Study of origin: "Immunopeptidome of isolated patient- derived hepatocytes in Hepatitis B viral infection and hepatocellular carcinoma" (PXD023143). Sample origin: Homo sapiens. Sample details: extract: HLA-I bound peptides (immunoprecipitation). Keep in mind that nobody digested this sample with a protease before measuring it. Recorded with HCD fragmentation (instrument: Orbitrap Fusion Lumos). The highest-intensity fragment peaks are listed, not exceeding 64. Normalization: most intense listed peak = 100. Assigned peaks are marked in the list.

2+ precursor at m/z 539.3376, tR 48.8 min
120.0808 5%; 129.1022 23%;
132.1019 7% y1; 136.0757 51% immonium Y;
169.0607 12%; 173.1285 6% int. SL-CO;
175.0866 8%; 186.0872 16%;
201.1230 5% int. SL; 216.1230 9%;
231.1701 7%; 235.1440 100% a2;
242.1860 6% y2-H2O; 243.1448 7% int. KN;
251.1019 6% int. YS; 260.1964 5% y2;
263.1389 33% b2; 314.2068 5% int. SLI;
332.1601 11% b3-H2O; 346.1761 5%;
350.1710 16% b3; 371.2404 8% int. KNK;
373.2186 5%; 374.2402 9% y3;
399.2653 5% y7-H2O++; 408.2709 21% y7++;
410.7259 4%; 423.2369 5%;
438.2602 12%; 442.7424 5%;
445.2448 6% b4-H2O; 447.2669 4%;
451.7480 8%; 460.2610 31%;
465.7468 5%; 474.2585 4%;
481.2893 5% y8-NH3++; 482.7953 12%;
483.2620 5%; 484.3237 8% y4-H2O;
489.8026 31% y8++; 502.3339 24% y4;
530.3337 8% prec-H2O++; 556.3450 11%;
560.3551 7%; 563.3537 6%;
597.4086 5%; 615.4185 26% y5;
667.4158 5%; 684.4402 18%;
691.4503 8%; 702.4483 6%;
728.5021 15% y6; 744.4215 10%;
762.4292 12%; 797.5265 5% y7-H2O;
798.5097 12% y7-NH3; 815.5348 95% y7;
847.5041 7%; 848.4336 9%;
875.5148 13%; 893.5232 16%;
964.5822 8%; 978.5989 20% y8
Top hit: VYSLIKNKI
Posterior probability: 0.99
Other candidates: none
Molecular formula: C51H88N12O13 | Theoretical neutral mass: 1076.6594 Da | Intensity explained: 63% | Cleavages seen: 8 of 8 | Protein match: 5'-AMP-activated protein kinase subunit gamma-2 (PRKAG2, Q9UGJ0)